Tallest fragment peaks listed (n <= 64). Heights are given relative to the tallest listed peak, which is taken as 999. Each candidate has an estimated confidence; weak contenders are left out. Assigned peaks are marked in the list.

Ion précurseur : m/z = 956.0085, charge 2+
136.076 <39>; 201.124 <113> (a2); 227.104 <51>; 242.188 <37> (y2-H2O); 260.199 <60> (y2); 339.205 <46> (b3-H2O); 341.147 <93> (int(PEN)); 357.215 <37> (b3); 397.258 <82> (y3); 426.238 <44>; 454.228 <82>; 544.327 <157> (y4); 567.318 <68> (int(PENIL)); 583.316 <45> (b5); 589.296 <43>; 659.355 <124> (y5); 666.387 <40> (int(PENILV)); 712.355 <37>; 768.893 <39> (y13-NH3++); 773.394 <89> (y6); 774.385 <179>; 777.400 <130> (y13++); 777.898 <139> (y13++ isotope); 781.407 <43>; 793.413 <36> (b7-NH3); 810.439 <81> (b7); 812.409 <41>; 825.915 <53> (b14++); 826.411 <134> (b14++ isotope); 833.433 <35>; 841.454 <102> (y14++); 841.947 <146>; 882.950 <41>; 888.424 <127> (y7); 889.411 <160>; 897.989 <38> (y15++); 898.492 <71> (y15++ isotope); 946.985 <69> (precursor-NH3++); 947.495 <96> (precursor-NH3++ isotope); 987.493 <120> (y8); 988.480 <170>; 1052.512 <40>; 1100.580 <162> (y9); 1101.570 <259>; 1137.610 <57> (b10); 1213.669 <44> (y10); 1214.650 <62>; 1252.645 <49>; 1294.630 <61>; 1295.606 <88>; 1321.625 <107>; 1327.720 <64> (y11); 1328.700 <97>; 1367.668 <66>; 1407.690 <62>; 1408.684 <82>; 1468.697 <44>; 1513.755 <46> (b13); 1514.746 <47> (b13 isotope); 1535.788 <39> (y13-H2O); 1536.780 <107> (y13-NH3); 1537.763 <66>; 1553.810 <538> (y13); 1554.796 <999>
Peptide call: DLKPENILVDNDFHIK with an M+1 precursor
ID confidence: 0.90
PTMs: none; Intensity explained: 51%; Observed mass: 1910.002 Da (M+1 peak)

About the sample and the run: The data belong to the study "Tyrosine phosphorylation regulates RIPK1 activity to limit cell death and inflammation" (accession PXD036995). Source species: Homo sapiens. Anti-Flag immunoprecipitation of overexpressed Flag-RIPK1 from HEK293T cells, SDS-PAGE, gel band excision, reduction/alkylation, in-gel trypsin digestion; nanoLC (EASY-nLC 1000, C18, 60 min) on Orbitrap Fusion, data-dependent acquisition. Recorded for this sample: strain: HEK293T; material: cells; genotype: overexpression of Flag-tagged human RIPK1; treatment: anti-Flag pull-down of Flag-RIPK1; extract: anti-Flag immunoprecipitate, in-gel tryptic digest. Proteins were digested with trypsin. Fragment spectra were generated by HCD and measured on Orbitrap Fusion.